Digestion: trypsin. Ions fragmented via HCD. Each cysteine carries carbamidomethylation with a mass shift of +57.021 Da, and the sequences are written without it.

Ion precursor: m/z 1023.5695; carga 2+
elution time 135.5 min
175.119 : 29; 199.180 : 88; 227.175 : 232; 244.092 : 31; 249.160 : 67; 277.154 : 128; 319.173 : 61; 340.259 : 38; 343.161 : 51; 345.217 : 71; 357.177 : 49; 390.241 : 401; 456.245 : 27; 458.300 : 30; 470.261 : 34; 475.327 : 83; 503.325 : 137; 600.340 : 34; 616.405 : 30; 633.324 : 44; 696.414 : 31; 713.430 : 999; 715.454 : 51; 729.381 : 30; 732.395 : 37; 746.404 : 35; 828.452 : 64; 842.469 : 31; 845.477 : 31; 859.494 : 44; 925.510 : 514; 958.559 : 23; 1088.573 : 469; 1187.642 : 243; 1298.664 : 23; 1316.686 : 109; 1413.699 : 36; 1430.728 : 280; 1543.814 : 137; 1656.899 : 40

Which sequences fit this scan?
ILYLLNEVYPDPILAGSR (high)

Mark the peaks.
* 175.119 = y(1)
* 199.180 = a(2)
* 227.175 = b(2)
* 244.092 = internal NE
* 249.160 = internal LY-CO
* 277.154 = internal LY
* 319.173 = y(3)
* 343.161 = internal NEV
* 357.177 = internal LNE
* 390.241 = b(3)
* 456.245 = internal LNEV
* 470.261 = internal LLNE
* 475.327 = a(4)
* 503.325 = b(4)
* 616.405 = b(5)
* 696.414 = y(7)-NH3
* 713.430 = y(7)
* 828.452 = y(8)
* 842.469 = b(7)-NH3
* 859.494 = b(7)
* 925.510 = y(9)
* 958.559 = b(8)
* 1088.573 = y(10)
* 1187.642 = y(11)
* 1298.664 = y(12)-H2O
* 1316.686 = y(12)
* 1413.699 = y(13)-NH3